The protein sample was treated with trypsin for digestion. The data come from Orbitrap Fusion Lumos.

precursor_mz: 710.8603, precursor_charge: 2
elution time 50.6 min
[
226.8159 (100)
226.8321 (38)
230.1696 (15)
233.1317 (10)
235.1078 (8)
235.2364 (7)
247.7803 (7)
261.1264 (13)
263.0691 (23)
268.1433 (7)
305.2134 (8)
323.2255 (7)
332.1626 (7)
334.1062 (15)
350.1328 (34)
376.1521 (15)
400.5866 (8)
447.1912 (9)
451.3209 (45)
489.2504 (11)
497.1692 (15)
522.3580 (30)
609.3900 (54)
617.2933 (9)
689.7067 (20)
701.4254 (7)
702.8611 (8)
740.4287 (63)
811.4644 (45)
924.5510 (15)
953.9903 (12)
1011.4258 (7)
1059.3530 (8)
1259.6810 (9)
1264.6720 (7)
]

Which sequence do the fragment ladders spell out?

The precursor at m/z 710.8603 with charge 2+ has a neutral mass of 1419.706 Da.

Here is the y series, read from the C-terminus and starting from water plus a proton (19.018):
y1 451.3209: +432.3031 = K(+304.21)
y2 522.3580: +71.0371 = A
y3 609.3900: +87.0320 = S
y4 740.4287: +131.0387 = M
y5 811.4644: +71.0357 = A
y6 924.5510: +113.0866 = L/I
Gap from the last y ion to MH+: 496.16 = a gap (residues unknown)

Take a proton (1.007) as the start and read the b series from the N-terminus:
b2 235.1078: +234.1005 = a gap, perhaps A + Y, or F + S, or H + P
b3 350.1328: +115.0250 = D
b4 497.1692: +147.0364 = M(+15.99)

Partial sequence: (234.1005 Da)DM[Oxidation]LAMSAK[TMTpro]. Leu and Ile weigh the same, so both are written L.

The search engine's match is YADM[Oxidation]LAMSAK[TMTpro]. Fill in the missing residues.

234.1005: YA, 234.100 by calculation
The peptide's calculated mass is 1419.706 Da.

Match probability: 99%
Peak annotations:
- int. M[Oxidation]L-CO, 233.1317
- b2, 235.1078
- int. M[Oxidation]L, 261.1264
- int. DM[Oxidation], 263.0691
- cleaved tag, 305.2134
- int. M[Oxidation]LA, 332.1626
- int. ADM[Oxidation], 334.1062
- b3, 350.1328
- int. DM[Oxidation]L, 376.1521
- int. ADM[Oxidation]L, 447.1912
- y1, 451.3209
- b4, 497.1692
- y2, 522.3580
- y3, 609.3900
- b6-CH4SO, 617.2933
- y4, 740.4287
- y5, 811.4644
- y6, 924.5510